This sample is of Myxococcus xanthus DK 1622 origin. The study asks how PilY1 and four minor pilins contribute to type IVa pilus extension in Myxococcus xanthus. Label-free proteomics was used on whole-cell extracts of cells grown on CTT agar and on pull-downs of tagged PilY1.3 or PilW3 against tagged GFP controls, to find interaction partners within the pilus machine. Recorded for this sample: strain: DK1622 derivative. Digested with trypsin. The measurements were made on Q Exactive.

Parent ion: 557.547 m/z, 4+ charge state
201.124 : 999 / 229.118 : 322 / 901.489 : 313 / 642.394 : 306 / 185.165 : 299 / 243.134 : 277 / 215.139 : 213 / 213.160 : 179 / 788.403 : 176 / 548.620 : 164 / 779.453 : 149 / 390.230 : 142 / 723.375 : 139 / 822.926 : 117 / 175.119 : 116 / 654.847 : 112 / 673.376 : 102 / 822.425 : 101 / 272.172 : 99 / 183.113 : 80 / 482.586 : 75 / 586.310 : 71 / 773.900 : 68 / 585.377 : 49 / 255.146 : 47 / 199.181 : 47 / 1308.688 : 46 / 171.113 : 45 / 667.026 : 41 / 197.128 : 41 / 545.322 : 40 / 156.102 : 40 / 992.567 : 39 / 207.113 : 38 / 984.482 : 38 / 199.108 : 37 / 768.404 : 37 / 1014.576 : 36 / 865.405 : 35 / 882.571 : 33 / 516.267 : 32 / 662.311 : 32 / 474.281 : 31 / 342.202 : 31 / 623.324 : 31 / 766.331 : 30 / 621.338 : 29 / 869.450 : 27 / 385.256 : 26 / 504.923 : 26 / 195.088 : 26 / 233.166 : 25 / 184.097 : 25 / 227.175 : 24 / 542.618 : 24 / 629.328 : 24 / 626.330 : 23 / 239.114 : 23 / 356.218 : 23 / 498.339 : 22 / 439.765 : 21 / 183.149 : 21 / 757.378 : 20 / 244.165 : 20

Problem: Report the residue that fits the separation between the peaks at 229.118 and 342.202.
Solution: gap=113.084; residue=leucine or isoleucine (L/I); residue mass=113.084

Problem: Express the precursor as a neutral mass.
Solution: Taking the proton mass 1.00728 off the m/z and then multiplying by 4 gives 2226.159 Da.

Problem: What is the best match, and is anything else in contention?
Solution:
- DLLELPTHGC(+57.02)VNVHGSLLPR (99%)

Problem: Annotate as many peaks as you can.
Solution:
* 175.119 = y1
* 272.172 = y2
* 385.256 = y3
* 498.339 = y4
* 585.377 = y5
* 642.394 = y6
* 779.453 = y7
* 390.230 = y7++
* 439.765 = y8++
* 992.567 = y9
* 626.330 = y11++
* 1308.688 = y12
* 654.847 = y12++
* 723.375 = y13++
* 482.586 = y13+++
* 773.900 = y14++
* 516.267 = y14+++
* 822.425 = y15++
* 548.620 = y15+++
* 586.310 = y16+++
* 629.328 = y17+++
* 667.026 = y18+++
* 229.118 = b2
* 342.202 = b3
* 255.146 = y2-NH3
* 201.124 = a2
* 171.113 = int(PT-CO)
* 195.088 = int(HG)
* 199.108 = int(PT)
* 199.181 = int(LL-CO)
* 215.139 = int(LE-CO)
* 227.175 = int(LL)
* 239.114 = int(TH)
* 243.134 = int(LE)
* 356.218 = int(LLE)
* 822.926 = y15++ 13C
Looks chimeric with: VLLDQAWLR [z=2] - b2 213.160, y3 474.281, y4 545.322, y5 673.376, y6 788.403, y7 901.489, y8 1014.576